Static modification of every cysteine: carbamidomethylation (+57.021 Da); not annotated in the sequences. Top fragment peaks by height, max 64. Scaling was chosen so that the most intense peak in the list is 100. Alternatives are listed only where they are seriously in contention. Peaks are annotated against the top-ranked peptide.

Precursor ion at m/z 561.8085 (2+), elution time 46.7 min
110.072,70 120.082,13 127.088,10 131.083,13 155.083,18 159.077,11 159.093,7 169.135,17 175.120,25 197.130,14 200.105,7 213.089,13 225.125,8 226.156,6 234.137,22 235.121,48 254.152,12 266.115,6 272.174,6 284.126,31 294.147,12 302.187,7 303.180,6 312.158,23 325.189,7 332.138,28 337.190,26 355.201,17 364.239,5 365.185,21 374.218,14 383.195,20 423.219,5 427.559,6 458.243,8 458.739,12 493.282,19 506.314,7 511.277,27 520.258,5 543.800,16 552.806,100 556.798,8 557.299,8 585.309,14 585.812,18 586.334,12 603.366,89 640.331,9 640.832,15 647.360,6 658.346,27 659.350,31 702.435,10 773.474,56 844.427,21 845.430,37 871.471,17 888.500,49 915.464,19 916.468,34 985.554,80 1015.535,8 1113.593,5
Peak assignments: 175.120 -> y1 +R; 506.314 -> y4 +ALF; 603.366 -> y5 +P; 302.187 -> y5^2; 702.435 -> y6 +V; 773.474 -> y7 +A; 888.500 -> y8 +D; 985.554 -> y9 +P; 493.282 -> y9^2; 235.121 -> b2 +HP; 520.258 -> b5 +DAV; 586.334 -> y5-17; 871.471 -> y8-17; 332.138 -> b3-18; 552.806 -> precursor-18^2; 169.135 -> internal VP-28; 197.130 -> internal VP; 213.089 -> internal PD; 284.126 -> internal PDA; 383.195 -> internal PDAV; 110.072 -> immonium H; 120.082 -> immonium F
Leading candidate: HPDAVPALFR
P(correct): 0.99
Not ruled out: n/a
Molecular formula: C52H79N15O13
Theoretical neutral mass: 1121.5982 Da
Intensity explained: 55%
Bond coverage: 7 of 9
Protein: Interleukin-17 receptor C (IL17RC, Q8NAC3)
Location: 710-719
Species: Homo sapiens
Observed mass: 1121.602 Da
Order not fixed by the main ion series: A7-F9

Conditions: Material from Homo sapiens was analysed. Note that fragmentation was by HCD.